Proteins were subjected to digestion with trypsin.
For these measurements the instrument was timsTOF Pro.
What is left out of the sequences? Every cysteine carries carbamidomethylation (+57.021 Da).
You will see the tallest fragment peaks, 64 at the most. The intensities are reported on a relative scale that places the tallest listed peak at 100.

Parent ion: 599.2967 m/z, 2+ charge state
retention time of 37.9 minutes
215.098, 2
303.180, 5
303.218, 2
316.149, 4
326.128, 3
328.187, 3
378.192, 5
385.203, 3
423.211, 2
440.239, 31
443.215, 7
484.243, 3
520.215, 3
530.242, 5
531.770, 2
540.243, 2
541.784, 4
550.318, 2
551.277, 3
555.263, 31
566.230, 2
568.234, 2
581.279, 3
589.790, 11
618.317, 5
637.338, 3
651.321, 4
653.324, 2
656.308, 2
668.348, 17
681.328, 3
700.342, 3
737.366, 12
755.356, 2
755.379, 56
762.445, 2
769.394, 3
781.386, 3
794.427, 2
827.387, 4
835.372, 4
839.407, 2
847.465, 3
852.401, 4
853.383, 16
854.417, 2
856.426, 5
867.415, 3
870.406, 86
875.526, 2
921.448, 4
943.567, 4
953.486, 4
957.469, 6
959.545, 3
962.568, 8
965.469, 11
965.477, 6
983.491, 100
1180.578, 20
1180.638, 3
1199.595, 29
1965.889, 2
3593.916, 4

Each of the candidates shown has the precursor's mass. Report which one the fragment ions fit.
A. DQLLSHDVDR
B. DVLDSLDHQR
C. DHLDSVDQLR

B.

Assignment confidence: 0.99
Annotation: 303.18 [y2 +QR], 440.24 [y3 +H], 555.26 [y4 +D], 668.35 [y5 +L], 755.38 [y6 +S], 378.19 [y6++], 870.41 [y7 +D], 983.49 [y8 +L], 541.78 [y9++ +V], 328.19 [b3 +DVL], 443.22 [b4 +D], 530.24 [b5 +S], 423.21 [y3-NH3], 651.32 [y5-NH3], 737.37 [y6-H2O], 852.40 [y7-H2O], 853.38 [y7-NH3], 965.48 [y8-H2O], 316.15 [internal LDS]